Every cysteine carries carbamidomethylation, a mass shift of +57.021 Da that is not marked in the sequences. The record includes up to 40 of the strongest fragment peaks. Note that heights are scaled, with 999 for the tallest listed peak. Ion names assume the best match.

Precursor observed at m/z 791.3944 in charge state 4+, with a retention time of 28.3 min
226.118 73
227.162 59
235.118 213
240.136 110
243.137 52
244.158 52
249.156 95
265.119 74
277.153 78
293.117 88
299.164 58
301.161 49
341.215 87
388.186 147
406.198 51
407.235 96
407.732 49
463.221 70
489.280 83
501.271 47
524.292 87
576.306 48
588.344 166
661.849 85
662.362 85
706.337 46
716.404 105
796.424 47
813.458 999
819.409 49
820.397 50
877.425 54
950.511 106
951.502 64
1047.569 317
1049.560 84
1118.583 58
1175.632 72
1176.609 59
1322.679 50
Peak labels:
226.118,PQ internal
235.118,PH internal
243.137,LQ(+0.98) internal
277.153,YL internal
406.198,LQ(+0.98)Y internal
407.235,y7^2
463.221,b4
489.280,y4
524.292,y9^2
576.306,b5
588.344,y5
661.849,y12^2
716.404,y6
796.424,y7-NH3
813.458,y7
877.425,y16^2
950.511,y8
1047.569,y9
1118.583,b10
1175.632,y11
1322.679,y12
Shortlist: {"GLQ(+0.98)YLLEKGDYKDNSDFGAPHPQVQSVR": 0.85}
Molecular formula: C140H212N38O46
Error: +2.1 ppm
Explained intensity: 68%
From protein: Beta-crystallin B2 (Crybb2, P62696)
Position in protein: 161-188
Organism: Mus musculus

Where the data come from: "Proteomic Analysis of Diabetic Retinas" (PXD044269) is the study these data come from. The sample is from Mus musculus. Recorded for this sample: strain: C57BL/6J; material: retina; extract: global proteome (no glycan enrichment). Digest: trypsin. MS instrument: LTQ Orbitrap Velos.